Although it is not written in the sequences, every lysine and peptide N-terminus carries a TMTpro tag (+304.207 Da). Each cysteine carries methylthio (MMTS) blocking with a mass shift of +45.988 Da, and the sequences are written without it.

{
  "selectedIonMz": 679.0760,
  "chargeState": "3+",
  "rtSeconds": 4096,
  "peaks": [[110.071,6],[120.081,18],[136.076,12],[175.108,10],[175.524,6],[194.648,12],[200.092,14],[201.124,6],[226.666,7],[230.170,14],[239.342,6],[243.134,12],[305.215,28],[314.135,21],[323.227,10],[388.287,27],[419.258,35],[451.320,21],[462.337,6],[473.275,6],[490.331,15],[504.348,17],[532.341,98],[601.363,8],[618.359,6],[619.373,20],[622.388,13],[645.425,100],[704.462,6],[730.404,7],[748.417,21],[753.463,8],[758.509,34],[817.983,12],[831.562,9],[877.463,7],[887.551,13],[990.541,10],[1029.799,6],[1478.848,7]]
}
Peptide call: NIILEEGKEILVG 0.99
Modified residues: only the fixed ones | Elemental formula: C80[13C]14H161N17[15N]4O27 | Monoisotopic mass: 2034.2222 Da | Precursor error: -7.9 ppm | Backbone bonds with an ion: 8 of 12 | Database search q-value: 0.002 | Protein match: Cofilin-1 (CFL1, P23528) | Measured neutral mass: 2034.206 Da | Peptide ends: one end was not made by the enzyme
Fragment annotation: y2 175.108, LE internal 243.134, intact tag 305.215, b1 419.258, GK-CO internal 462.337, GK internal 490.331, a2 504.348, b2 532.341, EGK-H2O internal 601.363, EGK internal 619.373, b3 645.425, EEGK internal 748.417, b8 2+ 753.463, b4 758.509, b9 2+ 817.983, b5 887.551

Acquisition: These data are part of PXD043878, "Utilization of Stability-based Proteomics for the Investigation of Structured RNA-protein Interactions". The sample under study is from Homo sapiens. Experimental condition: strain: LNCaP; material: nuclear lysate. Digestion of the proteins employed trypsin. Setup: Orbitrap Exploris 480, HCD.